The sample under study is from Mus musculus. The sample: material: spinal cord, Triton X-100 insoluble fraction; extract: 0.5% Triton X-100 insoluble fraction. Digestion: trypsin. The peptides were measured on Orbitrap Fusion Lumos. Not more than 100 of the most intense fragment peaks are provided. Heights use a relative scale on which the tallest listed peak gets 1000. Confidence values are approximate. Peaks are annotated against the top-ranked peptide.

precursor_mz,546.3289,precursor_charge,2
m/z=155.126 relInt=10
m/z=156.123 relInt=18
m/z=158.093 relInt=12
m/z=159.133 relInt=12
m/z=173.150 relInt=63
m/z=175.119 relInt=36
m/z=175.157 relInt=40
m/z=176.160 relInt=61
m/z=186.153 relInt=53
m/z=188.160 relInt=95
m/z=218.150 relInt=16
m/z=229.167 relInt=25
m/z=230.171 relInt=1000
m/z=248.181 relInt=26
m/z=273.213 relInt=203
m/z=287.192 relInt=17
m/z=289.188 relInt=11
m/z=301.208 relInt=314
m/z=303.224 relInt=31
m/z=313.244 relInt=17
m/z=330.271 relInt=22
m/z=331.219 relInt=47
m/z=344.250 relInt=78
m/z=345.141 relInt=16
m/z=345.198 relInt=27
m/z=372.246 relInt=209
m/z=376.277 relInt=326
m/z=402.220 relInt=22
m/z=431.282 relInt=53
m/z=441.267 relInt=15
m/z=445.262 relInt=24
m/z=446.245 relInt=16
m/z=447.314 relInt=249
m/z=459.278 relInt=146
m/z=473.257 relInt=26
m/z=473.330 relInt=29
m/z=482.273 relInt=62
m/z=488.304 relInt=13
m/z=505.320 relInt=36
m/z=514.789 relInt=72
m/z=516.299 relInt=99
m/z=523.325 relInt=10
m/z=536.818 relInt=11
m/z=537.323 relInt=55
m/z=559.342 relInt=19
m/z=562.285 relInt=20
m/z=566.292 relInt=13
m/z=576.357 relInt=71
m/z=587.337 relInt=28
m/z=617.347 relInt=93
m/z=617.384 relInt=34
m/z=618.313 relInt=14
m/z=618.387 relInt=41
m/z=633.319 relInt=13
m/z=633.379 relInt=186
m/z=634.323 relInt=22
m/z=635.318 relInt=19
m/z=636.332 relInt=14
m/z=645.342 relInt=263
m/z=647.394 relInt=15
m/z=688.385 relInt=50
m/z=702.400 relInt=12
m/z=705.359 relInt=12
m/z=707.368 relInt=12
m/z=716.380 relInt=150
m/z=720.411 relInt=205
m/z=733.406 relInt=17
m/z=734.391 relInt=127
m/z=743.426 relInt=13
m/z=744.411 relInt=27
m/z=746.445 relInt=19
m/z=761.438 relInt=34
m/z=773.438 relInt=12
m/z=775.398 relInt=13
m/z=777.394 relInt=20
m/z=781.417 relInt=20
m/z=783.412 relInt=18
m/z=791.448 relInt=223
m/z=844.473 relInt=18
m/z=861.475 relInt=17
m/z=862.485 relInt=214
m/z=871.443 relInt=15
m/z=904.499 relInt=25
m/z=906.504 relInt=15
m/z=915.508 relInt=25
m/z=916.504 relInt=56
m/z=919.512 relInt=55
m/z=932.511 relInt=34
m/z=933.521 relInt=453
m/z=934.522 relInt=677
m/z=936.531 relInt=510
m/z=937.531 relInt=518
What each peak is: 376.277 y1 +K[TMT6plex] | 447.314 y2 +A | 576.357 y3 +E | 633.379 y4 +G | 720.411 y5 +S | 791.448 y6 +A | 301.208 b1 +[TMT6plex]-A | 372.246 b2 +A | 459.278 b3 +S | 516.299 b4 +G | 645.342 b5 +E | 716.380 b6 +A | 702.400 y5-H2O | 773.438 y6-H2O | 441.267 b3-H2O | 273.213 a1 | 344.250 a2 | 431.282 a3 | 488.304 a4 | 617.347 a5 | 688.385 a6 | 537.323 parent-H2O 2+ | 345.141 int. ASGE | 230.171 cleaved tag
Sequence: [TMT6plex]-AASGEAK[TMT6plex]
Conf.: almost certain
Next best: none
Precursor error: +4.1 ppm; Intensity explained: 49%; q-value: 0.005; Neutral mass: 1090.643 Da